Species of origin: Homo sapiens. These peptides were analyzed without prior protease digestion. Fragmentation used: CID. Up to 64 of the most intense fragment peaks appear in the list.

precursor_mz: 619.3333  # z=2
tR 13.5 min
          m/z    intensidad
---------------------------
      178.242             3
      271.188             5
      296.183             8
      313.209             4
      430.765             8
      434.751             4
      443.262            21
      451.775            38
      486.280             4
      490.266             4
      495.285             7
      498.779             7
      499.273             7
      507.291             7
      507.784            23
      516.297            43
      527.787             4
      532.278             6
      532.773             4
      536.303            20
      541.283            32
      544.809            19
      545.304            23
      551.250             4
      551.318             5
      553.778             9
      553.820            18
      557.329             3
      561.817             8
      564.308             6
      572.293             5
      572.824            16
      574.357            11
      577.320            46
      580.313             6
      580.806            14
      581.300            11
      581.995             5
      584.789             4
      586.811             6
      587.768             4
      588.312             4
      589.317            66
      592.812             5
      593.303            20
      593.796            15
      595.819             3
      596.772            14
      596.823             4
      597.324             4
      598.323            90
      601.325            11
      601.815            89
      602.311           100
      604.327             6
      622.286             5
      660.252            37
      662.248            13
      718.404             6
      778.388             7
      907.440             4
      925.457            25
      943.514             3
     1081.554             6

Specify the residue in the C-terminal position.
Methionine [M].

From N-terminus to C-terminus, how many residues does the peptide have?
A total of 10 residues.

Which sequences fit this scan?
RRFRASKEGM 99%

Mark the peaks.
516.297 b8^2+, 451.775 b7^2+, 541.283 y9^2+, 925.457 y8, 507.784 b8-NH3^2+, 443.262 b7-NH3^2+, 544.809 b9^2+, 296.183 b2-NH3, 507.291 b8-H2O^2+, 778.388 y7, 1081.554 y9, 532.278 y9-H2O^2+, 622.286 y6, 313.209 b2, 907.440 y8-H2O, 551.250 y5, 532.773 y9-NH3^2+

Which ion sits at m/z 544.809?
Identity of m/z 544.809: b9^2+ - the first 9 residues (RRFRASKEG), charge 2+.

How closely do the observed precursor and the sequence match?
Taking 619.3328 as the calculated m/z, the error equals +0.9 ppm.